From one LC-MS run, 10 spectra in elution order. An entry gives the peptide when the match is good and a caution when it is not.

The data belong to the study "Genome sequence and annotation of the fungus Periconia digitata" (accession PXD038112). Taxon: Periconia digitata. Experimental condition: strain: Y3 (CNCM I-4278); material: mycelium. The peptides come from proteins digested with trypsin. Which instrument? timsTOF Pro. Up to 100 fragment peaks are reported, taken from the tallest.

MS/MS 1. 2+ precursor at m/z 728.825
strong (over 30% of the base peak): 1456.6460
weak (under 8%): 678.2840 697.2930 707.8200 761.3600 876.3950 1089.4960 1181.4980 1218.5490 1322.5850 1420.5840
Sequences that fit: {"THEGGVDVGDVDEK": "fairly confident"}
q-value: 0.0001
Peak identities:
761.3600,y7
876.3950,y8
1089.4960,y11
1218.5490,y12
1181.4980,b12
678.2840,b7-H2O
1456.6460,prec

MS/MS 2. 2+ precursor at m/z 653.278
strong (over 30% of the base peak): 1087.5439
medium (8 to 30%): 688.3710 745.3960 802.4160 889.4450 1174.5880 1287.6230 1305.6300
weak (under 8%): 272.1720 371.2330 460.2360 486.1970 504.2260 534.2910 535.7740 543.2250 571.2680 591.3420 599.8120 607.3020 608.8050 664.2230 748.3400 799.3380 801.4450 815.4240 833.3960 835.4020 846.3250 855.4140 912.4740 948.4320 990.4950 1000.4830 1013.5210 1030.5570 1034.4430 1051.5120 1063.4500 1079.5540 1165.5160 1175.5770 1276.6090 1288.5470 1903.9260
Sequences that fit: {"NQDDPEFPTDK": "fairly confident"}
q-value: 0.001
Peak identities:
460.2360,y4
607.3020,y5
833.3960,y7
948.4320,y8
1063.4500,y9
846.3250,b7

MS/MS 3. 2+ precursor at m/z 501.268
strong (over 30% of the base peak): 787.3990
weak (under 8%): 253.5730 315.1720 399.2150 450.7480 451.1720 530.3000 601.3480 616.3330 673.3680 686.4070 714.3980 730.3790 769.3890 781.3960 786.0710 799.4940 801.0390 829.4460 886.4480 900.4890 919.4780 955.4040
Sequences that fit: {"TADLAGAINR": "leaning"}
Peak identities:
530.3000,y5
601.3480,y6
829.4460,y8
900.4890,y9
450.7480,y9 2+

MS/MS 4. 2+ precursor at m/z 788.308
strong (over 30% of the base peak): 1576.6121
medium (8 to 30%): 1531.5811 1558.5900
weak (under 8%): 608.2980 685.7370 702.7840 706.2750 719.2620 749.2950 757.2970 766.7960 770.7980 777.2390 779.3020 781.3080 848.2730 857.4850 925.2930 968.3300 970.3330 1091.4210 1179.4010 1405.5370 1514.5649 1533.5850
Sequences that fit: unassigned

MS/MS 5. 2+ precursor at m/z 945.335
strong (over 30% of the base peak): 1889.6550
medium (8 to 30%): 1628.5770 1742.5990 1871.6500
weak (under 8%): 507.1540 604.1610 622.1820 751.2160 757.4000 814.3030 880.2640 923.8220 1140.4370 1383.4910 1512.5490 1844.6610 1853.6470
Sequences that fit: {"IAQTTLEAEEEDEDDE plus an iron(III) ion in place of three protons (+52.911 Da), site not determined": "tentative"}
Peak identities:
507.1540,y4
622.1820,y5
751.2160,y6
880.2640,y7
757.4000,b7
1383.4910,b12
1512.5490,b13
1742.5990,b15
604.1610,y5-H2O
1889.6550,prec

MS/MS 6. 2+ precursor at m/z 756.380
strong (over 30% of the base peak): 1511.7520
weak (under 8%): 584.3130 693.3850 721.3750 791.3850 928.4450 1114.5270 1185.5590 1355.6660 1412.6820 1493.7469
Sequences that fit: {"VGGLAWHTDDATLR": "fairly confident"}
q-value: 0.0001
Peak identities:
791.3850,y7
928.4450,y8
1114.5270,y9
1185.5590,y10
1355.6660,y12
1412.6820,y13
584.3130,b6
721.3750,b7
693.3850,a7
1511.7520,prec

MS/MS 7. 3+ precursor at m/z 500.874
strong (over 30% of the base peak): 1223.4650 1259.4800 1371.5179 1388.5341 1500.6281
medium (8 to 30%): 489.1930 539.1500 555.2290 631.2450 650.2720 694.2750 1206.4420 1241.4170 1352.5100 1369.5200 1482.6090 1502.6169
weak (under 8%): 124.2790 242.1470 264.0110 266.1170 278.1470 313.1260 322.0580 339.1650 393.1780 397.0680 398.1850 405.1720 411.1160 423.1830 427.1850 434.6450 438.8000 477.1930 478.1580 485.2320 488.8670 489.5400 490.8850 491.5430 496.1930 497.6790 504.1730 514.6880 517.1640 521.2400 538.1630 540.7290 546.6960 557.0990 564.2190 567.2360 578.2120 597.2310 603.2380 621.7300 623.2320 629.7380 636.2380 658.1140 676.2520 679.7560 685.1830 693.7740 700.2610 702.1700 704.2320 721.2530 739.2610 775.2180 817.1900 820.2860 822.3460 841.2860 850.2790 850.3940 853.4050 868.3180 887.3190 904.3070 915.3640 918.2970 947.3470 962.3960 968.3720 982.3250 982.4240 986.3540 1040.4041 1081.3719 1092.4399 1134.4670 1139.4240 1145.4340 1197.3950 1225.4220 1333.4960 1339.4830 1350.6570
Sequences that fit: {"LQNEISLEQDMK + an iron(III) ion in place of three protons (+52.911 Da) (site open)": "fairly confident"}
Peak identities:
393.1780,y3
521.2400,y4
650.2720,y5
850.3940,y7
1145.4340,y9
1259.4800,y10
694.2750,y11 2+
242.1470,b2
1223.4650,b10
564.2190,y9-H2O 2+
621.7300,y10-NH3 2+
1369.5200,y11-H2O
339.1650,b3-NH3
962.3960,b8-H2O
1206.4420,b10-NH3
504.1730,int(EQDM)

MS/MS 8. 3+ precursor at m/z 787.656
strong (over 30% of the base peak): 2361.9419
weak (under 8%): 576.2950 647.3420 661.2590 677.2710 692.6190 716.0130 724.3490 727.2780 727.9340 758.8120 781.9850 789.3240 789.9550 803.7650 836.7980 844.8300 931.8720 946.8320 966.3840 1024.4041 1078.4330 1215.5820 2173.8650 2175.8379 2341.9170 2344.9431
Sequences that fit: {"SVEGGATADSSMNPEDLASQSVR plus an iron(III) ion in place of three protons (+52.911 Da), site not determined": "tentative"}
Peak identities:
647.3420,y6
1215.5820,y11
844.8300,y15 2+
966.3840,y18 2+
781.9850,prec-NH3 3+

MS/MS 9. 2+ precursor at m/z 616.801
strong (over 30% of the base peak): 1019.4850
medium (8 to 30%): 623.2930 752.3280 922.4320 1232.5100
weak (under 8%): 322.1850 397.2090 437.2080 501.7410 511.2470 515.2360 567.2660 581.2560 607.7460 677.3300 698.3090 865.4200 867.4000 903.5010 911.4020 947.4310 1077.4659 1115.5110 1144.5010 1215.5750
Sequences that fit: {"VNPGLEWDFR": "confident"}
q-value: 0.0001
Peak identities:
322.1850,y2
437.2080,y3
623.2930,y4
752.3280,y5
865.4200,y6
922.4320,y7
1019.4850,y8
567.2660,y9 2+
1115.5110,y9-H2O
698.3090,int(PGLEWD)

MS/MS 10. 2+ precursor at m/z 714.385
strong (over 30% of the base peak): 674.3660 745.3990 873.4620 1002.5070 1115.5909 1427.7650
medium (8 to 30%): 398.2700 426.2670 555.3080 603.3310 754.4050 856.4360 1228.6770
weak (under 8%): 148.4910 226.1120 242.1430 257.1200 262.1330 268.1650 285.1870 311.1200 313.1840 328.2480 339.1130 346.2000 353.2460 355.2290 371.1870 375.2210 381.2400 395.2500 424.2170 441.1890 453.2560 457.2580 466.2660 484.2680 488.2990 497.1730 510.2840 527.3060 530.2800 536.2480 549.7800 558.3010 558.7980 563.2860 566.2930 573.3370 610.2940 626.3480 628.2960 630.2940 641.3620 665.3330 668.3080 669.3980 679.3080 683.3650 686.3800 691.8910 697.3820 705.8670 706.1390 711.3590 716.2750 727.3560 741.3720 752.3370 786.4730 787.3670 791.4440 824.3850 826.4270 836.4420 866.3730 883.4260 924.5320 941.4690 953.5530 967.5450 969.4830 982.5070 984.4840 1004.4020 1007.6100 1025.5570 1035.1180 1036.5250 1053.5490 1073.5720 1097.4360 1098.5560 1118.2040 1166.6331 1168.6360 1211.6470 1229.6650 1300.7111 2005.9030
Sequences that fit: {"AGALLEQAADLIDK": "confident"}
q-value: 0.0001
Peak identities:
262.1330,y2
375.2210,y3
488.2990,y4
603.3310,y5
674.3660,y6
745.3990,y7
873.4620,y8
1002.5070,y9
1115.5909,y10
558.3010,y10 2+
1228.6770,y11
313.1840,b4
426.2670,b5
555.3080,b6
683.3650,b7
754.4050,b8
1053.5490,b11
1166.6331,b12
856.4360,y8-NH3
984.4840,y9-H2O
1098.5560,y10-NH3
549.7800,y10-NH3 2+
1211.6470,y11-NH3
1036.5250,b11-NH3
398.2700,a5
1025.5570,a11
705.8670,prec-NH3 2+
1427.7650,prec
355.2290,int(GALL)
371.1870,int(LEQ)